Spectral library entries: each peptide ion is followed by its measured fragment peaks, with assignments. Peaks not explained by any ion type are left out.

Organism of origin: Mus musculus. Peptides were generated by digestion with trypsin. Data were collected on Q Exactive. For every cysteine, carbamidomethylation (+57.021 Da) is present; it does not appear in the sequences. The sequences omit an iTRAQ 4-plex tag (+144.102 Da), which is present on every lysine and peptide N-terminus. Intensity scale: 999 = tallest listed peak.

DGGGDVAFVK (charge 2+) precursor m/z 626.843
120.08	139	F immonium
145.11	152	intact tag
219.11	30	internal AF
260.14	245	b1
287.10	29	internal GGGD
291.21	885	y1
317.16	45	b2
318.18	28	internal VAF
374.18	70	b3
390.28	460	y2
431.20	115	b4
528.22	59	b5-H2O
537.35	307	y3
546.23	999	b5
608.39	271	y4
617.30	53	a6
617.84	44	precursor-H2O 2+
645.30	401	b6
688.34	30	a7
698.32	35	b7-H2O
707.46	207	y5
716.33	524	b7
835.41	77	a8
863.40	203	b8
879.51	29	y7
936.53	37	y8
962.47	60	b9
993.55	165	y9
Confidence: 0.99

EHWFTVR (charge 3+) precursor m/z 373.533
102.06	43	E immonium
110.07	259	H immonium
120.08	288	F immonium
145.11	376	intact tag
158.09	138	y1-NH3
159.09	999	W immonium
175.12	618	y1
246.16	211	a1
257.16	119	y2-NH3
274.15	479	b1
274.19	115	y2
375.23	225	y3
383.21	62	a2
411.21	159	b2
522.30	240	y4
Confidence: 0.99